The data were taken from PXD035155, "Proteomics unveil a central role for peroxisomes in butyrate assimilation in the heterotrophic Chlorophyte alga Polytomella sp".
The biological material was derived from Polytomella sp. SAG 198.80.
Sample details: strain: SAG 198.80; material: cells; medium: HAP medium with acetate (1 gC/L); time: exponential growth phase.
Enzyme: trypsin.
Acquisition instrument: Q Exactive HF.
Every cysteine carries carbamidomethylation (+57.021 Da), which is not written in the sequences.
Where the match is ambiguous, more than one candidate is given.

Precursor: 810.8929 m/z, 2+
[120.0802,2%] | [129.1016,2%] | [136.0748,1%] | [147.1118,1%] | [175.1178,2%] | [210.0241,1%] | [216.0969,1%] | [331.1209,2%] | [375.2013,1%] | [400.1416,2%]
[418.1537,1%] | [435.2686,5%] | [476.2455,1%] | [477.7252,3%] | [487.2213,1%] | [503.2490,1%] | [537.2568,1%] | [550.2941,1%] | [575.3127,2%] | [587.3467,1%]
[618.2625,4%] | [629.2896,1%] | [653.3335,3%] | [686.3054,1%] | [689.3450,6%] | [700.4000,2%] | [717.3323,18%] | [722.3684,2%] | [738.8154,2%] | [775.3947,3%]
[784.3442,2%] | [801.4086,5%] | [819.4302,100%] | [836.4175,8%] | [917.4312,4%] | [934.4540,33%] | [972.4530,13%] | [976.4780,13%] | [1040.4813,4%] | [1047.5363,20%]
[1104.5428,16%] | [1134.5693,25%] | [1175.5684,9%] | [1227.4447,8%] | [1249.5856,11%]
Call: GVTNDSIDPTADFLR
Reliability: 99%
Alternative assignments: n/a
Modifications: none | Molecular formula: C69H109N19O26 | Precursor mass error: -4.9 ppm | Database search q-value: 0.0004 | Precursor neutral mass: 1619.771 Da
What each peak is: 120.08 (imm(F)) | 129.10 (a2) | 175.12 (y1) | 216.10 (int. TN) | 331.12 (int. TND) | 418.15 (int. TNDS) | 435.27 (y3) | 550.29 (y4) | 784.34 (b8-H2O) | 819.43 (y7) | 917.43 (y8-NH3) | 934.45 (y8) | 1047.54 (y9) | 1134.57 (y10) | 1249.59 (y11)